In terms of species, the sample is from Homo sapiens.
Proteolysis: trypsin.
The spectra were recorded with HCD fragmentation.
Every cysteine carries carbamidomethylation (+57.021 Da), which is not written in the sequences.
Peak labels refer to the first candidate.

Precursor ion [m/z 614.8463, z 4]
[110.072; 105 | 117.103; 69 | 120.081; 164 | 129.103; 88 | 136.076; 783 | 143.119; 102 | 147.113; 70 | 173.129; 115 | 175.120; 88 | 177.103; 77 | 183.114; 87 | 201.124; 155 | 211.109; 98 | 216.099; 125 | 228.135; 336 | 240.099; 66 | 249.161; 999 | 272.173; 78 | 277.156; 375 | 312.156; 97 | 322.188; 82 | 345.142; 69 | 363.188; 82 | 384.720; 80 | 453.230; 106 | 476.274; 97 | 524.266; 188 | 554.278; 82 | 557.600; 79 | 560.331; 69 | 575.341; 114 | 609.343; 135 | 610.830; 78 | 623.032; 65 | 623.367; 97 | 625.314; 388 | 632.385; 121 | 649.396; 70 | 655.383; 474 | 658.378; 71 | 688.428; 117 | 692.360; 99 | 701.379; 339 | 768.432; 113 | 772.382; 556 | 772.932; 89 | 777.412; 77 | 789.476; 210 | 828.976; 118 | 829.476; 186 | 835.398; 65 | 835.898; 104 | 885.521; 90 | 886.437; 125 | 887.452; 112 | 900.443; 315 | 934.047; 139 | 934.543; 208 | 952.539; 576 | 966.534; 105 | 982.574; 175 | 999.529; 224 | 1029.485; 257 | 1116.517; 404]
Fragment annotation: {"Imm-H": 110.072, "Imm-Y": 136.076, "y1": 175.120, "a2": 249.161, "b2": 277.156, "y16+++": 623.032, "y16+++ 13C": 623.367, "internal PPLLLD": 649.396, "y17+++": 655.383, "y11++": 658.378, "y6": 701.379, "y14++": 828.976, "y7": 829.476, "y15++": 885.521, "y16++": 934.047, "y16++ 13C": 934.543, "y8": 966.534, "y17++": 982.574}
Candidate: YISQPPLLLDVHIHKPMLNAR selected as M+1
Conf.: very likely, 85%
Could also be: YISQ(deam)PPLLLDVHIHKPMLNAR (long shot, 5%)
Either deamidation, or the instrument picked a heavier isotope.
Mods: none
Molecular formula: C113H183N31O28S
Theoretical neutral mass: 2454.3570 Da
Share of listed intensity explained: 39%
Bonds covered: 10 of 20
Source protein: ER degradation-enhancing alpha-mannosidase-like protein 3 (EDEM3, Q9BZQ6)
Residues: 325-345
Order taken from the database: Y1-I2, S3-Q4, L8-D10, V11-I13, P16-A20